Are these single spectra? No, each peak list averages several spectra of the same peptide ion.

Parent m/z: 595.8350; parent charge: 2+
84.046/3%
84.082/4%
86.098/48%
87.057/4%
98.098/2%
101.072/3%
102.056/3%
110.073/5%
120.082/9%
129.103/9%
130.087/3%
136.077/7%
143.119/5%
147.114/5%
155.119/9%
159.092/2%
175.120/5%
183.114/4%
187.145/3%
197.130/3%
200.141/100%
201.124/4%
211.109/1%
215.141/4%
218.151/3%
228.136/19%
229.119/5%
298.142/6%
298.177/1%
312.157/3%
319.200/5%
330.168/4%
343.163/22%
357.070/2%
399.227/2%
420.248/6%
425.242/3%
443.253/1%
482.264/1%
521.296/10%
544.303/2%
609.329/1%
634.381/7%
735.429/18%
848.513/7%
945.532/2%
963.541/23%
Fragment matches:
147.114,y1
218.151,y2
319.200,y3
420.248,y4
521.296,y5
634.381,y6
735.429,y7
848.513,y8
963.541,y9
228.136,b2
343.163,b3
129.103,y1-H2O
130.087,y1-NH3
201.124,y2-NH3
945.532,y9-H2O
87.057,a1
200.141,a2
187.145,internal-IT-CO
197.130,internal-IT-H2O
215.141,internal-IT
229.119,internal-LD
312.157,internal-DIT-H2O
330.168,internal-DIT
443.253,internal-LDIT
84.082,K-NH3 immonium
86.098,L/I immonium
Putative peptide: (cam)-GLDITITTTAK, 99%
PTMs: carbamidomethylation on the N-terminus
Theoretical neutral mass: 1189.6554 Da
Explained intensity: 81%
Species: Escherichia coli

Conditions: The sample was taken from Escherichia coli. How were the ions fragmented? By HCD.